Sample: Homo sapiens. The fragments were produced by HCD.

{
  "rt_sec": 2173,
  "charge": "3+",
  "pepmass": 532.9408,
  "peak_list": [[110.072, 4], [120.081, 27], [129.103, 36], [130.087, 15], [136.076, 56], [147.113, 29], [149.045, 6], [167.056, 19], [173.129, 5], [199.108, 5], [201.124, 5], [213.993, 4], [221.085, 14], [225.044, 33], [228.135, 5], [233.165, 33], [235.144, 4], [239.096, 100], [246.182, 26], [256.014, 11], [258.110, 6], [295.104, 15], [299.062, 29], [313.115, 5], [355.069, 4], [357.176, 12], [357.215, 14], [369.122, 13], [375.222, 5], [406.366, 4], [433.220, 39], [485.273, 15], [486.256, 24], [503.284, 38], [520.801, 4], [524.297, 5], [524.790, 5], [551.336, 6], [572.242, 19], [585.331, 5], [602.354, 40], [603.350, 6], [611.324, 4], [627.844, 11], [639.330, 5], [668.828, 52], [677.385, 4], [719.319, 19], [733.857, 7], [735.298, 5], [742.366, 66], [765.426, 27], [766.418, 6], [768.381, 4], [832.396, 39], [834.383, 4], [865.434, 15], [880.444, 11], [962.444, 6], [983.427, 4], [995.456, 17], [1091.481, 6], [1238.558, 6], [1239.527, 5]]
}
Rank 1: LFDRNADYVQEVK
Match probability: 99%
PTMs: none
Molecular formula: C71H109N19O23
Calculated monoisotopic mass: 1595.7944 Da
Precursor mass error: +3.9 ppm
Bond coverage: 10 of 12
Organism: Homo sapiens
Ions assigned: 147.113 [y1], 246.182 [y2], 375.222 [y3], 503.284 [y4], 602.354 [y5], 765.426 [y6], 880.444 [y7], 611.324 [y10(2+)], 668.828 [y11(2+)], 742.366 [y12(2+)], 832.396 [b7], 995.456 [b8], 129.103 [y1-H2O], 130.087 [y1-NH3], 357.215 [y3-H2O], 485.273 [y4-H2O], 486.256 [y4-NH3], 585.331 [y5-NH3], 733.857 [y12-NH3(2+)], 233.165 [a2], 228.135 [int VQ], 258.110 [int QE], 357.176 [int VQE], 120.081 [imm. F], 136.076 [imm. Y]